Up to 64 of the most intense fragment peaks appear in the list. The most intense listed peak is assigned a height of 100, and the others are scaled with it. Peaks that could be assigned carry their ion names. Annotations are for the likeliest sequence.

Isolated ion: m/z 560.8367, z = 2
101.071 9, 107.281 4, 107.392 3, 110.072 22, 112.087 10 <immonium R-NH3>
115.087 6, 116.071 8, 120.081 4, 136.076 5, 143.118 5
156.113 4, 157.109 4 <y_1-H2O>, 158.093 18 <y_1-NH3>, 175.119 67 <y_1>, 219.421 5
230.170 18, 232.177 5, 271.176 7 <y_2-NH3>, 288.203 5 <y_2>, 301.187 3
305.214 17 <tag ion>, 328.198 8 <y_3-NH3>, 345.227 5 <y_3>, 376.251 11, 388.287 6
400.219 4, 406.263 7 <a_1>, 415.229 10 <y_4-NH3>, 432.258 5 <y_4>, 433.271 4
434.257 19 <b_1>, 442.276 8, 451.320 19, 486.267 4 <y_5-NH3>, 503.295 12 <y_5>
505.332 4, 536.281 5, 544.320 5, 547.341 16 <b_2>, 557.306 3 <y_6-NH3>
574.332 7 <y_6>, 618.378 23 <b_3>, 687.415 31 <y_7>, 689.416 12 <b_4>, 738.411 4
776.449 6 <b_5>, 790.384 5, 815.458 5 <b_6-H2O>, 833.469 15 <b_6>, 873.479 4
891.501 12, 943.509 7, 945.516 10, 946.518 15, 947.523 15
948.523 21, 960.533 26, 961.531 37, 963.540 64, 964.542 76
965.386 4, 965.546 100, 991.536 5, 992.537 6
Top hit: [+304.2071]-ELAASGLR
Probability: 99%
Mods: a TMTpro tag on the N-terminus
Elemental formula: C42[13C]7H86N12[15N]2O15
Mass error: +1.4 ppm
Share of listed intensity explained: 35%
Backbone bonds with an ion: 7 of 7
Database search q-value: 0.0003
Residues the ladder does not order: none

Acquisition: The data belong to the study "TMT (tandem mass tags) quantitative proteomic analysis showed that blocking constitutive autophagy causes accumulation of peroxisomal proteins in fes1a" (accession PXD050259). The sample was prepared from Arabidopsis thaliana. Sample details: material: seedlings; medium: MS solid medium. Proteins were proteolysed with trypsin. Fragmentation was carried out by HCD, with Q Exactive HF as the instrument.